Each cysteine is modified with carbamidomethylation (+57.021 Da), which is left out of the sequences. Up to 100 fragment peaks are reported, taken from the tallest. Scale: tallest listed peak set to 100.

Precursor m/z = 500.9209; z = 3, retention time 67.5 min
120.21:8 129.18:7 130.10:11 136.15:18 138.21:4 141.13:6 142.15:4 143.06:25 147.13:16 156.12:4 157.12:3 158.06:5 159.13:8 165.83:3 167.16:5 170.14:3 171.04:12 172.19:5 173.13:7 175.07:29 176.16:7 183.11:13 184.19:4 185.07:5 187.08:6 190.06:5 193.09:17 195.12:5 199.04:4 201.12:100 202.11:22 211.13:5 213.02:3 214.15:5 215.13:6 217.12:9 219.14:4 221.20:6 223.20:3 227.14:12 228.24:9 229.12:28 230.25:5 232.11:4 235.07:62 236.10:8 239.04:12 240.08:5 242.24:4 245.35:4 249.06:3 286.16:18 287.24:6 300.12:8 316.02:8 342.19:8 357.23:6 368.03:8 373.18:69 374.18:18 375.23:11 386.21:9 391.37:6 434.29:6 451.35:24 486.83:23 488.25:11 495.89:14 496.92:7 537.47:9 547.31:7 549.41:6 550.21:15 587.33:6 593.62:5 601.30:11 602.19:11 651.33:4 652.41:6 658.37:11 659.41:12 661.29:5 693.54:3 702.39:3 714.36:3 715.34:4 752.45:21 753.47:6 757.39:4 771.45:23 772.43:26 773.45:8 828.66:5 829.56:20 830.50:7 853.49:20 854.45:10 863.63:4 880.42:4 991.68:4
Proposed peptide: DFFTHTTTVYLR, 99%
Modified residues: none
Formula: C70H101N17O20
Monoisotopic mass: 1499.7409 Da
Matched intensity: 22%
Bond coverage: 8 of 11
Protein: Aldehyde dehydrogenase, thermostable (MSMEG_6687, A0R6V7)
Residues: 470-481
Neutral mass: 1499.741 Da
Order not shown by the fragments: F2-T4, Y10-L11
Peaks accounted for:
mz,ion
120.21,imm F
136.15,imm Y
175.07,y1
235.07,a2
451.35,y3
495.89,y8²⁺
537.47,y9-H2O²⁺
550.21,y4
651.33,y5
693.54,y11²⁺
752.45,y6
753.47,y6 iso1
853.49,y7
854.45,y7 iso1

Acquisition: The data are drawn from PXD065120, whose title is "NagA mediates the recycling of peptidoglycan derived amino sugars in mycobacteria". Sample: Mycolicibacterium smegmatis. Recorded for this sample: material: whole cells; medium: Middlebrook 7H9; time: mid-exponential phase (OD600 0.8); genotype: wild type. The peptides result from digestion with trypsin. Acquisition was done on Orbitrap Fusion. Fragment m/z values are accurate only to about 0.5.